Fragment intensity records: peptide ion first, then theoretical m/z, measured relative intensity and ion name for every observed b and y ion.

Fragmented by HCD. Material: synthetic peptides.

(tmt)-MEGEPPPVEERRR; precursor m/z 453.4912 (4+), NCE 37
-----
- 175.12 = 48 y1
- 244.16 = 5 y3++
- 308.69 = 9 y4++
- 314.51 = 5 y7+++
- 331.22 = 3 y2
- 346.86 = 20 y8+++
- 361.21 = 36 b1
- 373.21 = 2 y5++
- 379.22 = 6 y9+++
- 422.74 = 4 y6++
- 471.27 = 86 y7++
- 487.32 = 4 y3
- 490.25 = 73 b2
- 519.79 = 100 y8++
- 546.28 = 5 b12+++
- 547.27 = 95 b3
- 568.32 = 51 y9++
- 616.36 = 2 y4
- 676.32 = 94 b4
- 773.37 = 2 b5
- 941.53 = 3 y7
-----

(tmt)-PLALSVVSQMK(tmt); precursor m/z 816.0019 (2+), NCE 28
-----
- 327.22 = 3 b1
- 376.28 = 61 y1
- 440.31 = 64 b2
- 507.32 = 33 y2
- 511.34 = 100 b3
- 624.43 = 73 b4
- 635.37 = 24 y3
- 711.46 = 55 b5
- 722.41 = 73 y4
- 810.53 = 42 b6
- 821.48 = 64 y5
- 909.60 = 55 b7
- 920.54 = 33 y6
- 996.63 = 18 b8
- 1007.58 = 91 y7
- 1120.66 = 61 y8
- 1124.69 = 15 b9
- 1191.70 = 48 y9
- 1255.73 = 18 b10
- 1304.78 = 15 y10
-----

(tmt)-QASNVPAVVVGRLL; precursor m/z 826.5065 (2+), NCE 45
-----
- 245.19 = 7 y2
- 358.23 = 59 b1
- 429.27 = 27 b2
- 458.31 = 9 y4
- 516.30 = 23 b3
- 557.38 = 7 y5
- 630.34 = 100 b4
- 656.45 = 8 y6
- 729.41 = 65 b5
- 755.51 = 3 y7
- 897.50 = 22 b7
- 923.60 = 24 y9
- 996.57 = 8 b8
- 1022.67 = 7 y10
- 1136.71 = 4 y11
- 1223.75 = 6 y12
- 1294.78 = 8 y13
-----

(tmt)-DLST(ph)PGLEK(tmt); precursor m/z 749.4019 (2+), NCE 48
-----
- 345.20 = 100 b1
- 376.28 = 25 y1
- 458.28 = 18 b2
- 505.32 = 11 y2
- 545.31 = 12 b3
- 618.40 = 5 y3
- 675.42 = 5 y4
- 772.48 = 13 y5
-----

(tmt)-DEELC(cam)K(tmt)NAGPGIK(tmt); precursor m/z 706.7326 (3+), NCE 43
-----
- 345.20 = 78 b1
- 376.28 = 100 y1
- 474.24 = 49 b2
- 546.38 = 17 y3
- 603.28 = 78 b3
- 617.33 = 6 b6++
- 621.90 = 2 y8++
- 643.43 = 50 y4
- 674.35 = 17 b7++
- 700.46 = 41 y5
- 701.92 = 3 y9++
- 709.87 = 6 b8++
- 716.37 = 31 b4
- 738.38 = 7 b9++
- 758.46 = 2 y10++
- 771.49 = 19 y6
- 815.42 = 3 b11++
- 876.40 = 14 b5
- 885.54 = 8 y7
-----

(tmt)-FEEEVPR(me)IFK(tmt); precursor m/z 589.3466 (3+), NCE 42
-----
- 376.28 = 38 y1
- 377.24 = 22 b1
- 452.30 = 14 y5++
- 501.84 = 33 y6++
- 506.28 = 32 b2
- 523.34 = 71 y2
- 565.81 = 8 b7++
- 566.36 = 11 y7++
- 622.35 = 3 b8++
- 630.88 = 11 y8++
- 635.32 = 49 b3
- 636.43 = 50 y3
- 695.40 = 12 y9++
- 764.37 = 100 b4
- 863.43 = 36 b5
- 903.60 = 3 y5
- 960.49 = 2 b6
- 1389.79 = 1 y9
-----